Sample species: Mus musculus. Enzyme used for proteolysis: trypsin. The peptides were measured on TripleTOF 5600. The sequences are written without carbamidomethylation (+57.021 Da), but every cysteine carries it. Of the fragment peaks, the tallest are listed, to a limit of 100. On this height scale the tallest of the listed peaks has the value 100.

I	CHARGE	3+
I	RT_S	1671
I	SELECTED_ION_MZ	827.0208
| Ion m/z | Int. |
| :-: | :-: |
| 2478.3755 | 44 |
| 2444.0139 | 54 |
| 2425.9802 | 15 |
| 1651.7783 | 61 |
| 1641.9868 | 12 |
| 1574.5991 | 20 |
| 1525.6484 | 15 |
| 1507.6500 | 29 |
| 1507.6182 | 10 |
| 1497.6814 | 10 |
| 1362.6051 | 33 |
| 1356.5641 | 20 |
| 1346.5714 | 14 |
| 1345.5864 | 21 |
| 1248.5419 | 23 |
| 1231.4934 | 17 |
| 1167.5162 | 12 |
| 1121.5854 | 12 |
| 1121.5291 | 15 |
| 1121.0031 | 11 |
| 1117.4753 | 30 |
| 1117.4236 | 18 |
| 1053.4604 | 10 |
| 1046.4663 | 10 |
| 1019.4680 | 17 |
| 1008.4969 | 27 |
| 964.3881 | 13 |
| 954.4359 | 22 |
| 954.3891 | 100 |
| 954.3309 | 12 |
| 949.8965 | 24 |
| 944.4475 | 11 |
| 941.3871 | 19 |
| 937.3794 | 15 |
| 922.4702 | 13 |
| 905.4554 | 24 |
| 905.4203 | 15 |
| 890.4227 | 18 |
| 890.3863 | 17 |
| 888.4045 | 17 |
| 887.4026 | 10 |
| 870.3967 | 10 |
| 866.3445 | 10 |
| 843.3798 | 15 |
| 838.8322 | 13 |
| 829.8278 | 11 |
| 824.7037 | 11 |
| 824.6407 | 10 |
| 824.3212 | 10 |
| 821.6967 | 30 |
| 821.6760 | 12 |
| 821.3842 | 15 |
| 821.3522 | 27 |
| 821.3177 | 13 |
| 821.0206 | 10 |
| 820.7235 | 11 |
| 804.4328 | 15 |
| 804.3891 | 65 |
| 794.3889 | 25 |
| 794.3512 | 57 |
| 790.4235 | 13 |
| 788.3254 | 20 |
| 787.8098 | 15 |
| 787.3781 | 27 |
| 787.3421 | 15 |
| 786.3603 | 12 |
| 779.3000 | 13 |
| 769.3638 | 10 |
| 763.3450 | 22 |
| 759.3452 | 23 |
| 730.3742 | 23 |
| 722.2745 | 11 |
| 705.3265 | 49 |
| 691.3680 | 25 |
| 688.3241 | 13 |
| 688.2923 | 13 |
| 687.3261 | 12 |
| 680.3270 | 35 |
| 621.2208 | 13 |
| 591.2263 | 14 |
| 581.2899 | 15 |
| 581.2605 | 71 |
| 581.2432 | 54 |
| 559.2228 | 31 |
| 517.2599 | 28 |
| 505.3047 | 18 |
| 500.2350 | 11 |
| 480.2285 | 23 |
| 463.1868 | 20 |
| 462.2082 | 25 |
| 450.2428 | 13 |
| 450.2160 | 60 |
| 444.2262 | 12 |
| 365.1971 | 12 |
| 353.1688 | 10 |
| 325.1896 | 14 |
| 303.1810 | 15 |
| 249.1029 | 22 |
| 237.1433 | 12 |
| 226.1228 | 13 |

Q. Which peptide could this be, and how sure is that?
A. QHVDPQVTGGNDNYCNVMM(ox)QR (0.95)

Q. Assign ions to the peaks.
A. {"b2-17": 249.1029, "y2": 303.1810, "b6^2": 353.1688, "b3": 365.1971, "b8-18^2": 444.2262, "y3": 450.2160, "b4-18": 462.2082, "b4-17": 463.1868, "b4": 480.2285, "y8^2": 559.2228, "y4": 581.2605, "y5": 680.3270, "b6-18": 687.3261, "b6-17": 688.2923, "b6": 705.3265, "y11-17^2": 722.2745, "b14^2": 763.3450, "y13-17^2": 779.3000, "b7-17": 787.3781, "y13^2": 787.8098, "y6": 794.3512, "b7": 804.3891, "prec-18^3": 821.0206, "prec-17^3": 821.3522, "y14-17^2": 829.8278, "b8-17": 888.4045, "b8": 905.4554, "y7-17": 937.3794, "b17-17^2": 941.3871, "b9-18": 944.4475, "b17^2": 949.8965, "y7": 954.3891, "y8-64": 1053.4604, "y8": 1117.4753, "y9": 1231.4934, "b12": 1248.5419, "b13-17": 1345.5864, "b13": 1362.6051, "b14-18": 1507.6500, "b14": 1525.6484, "y13": 1574.5991}

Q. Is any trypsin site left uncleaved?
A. No site was missed.

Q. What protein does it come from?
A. Ribonuclease 4 (Rnase4, Q8C7E4), residues 40 to 60.

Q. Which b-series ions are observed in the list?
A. b3, b4, b6, b7, b8, b12, b13, b14 and b17.

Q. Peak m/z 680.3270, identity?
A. The peak at m/z 680.3270 belongs to y5, i.e. the last 5 residues (VMMQR), charge 1+.